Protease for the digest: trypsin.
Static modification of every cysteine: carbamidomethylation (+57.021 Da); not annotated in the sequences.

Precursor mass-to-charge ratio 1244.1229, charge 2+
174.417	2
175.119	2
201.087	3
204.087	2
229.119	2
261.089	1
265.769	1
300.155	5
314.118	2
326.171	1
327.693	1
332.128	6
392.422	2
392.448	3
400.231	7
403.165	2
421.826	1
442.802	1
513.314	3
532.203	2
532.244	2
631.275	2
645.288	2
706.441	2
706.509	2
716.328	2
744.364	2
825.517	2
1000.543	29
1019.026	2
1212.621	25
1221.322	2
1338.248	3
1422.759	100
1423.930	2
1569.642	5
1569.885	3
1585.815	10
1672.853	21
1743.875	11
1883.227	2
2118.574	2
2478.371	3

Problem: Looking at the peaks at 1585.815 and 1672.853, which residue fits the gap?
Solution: Here the gap is 87.038, a match for serine (S) with its residue mass of 87.032.

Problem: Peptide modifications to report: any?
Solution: None.

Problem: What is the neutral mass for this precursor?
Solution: 2486.231 Da. Working: subtract the proton mass 1.00728 from the m/z, then multiply by 2.

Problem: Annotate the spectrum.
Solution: 175.119 y1, 400.231 y4, 513.314 y5, 1000.543 y10, 1212.621 y12, 1422.759 y14, 1585.815 y15, 1672.853 y16, 1743.875 y17, 229.119 b2, 300.155 b3, 631.275 b6, 744.364 b7, 201.087 internal-EA, 261.089 internal-ME, 314.118 internal-EAM-H2O, 326.171 internal-LPD, 332.128 internal-EAM, 403.165 internal-AMEA

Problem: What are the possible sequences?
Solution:
1. VEAMEALASYPLPDGSTLEIGPAR - very high

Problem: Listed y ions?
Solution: y1, y4, y5, y10, y12, y14, y15, y16 and y17.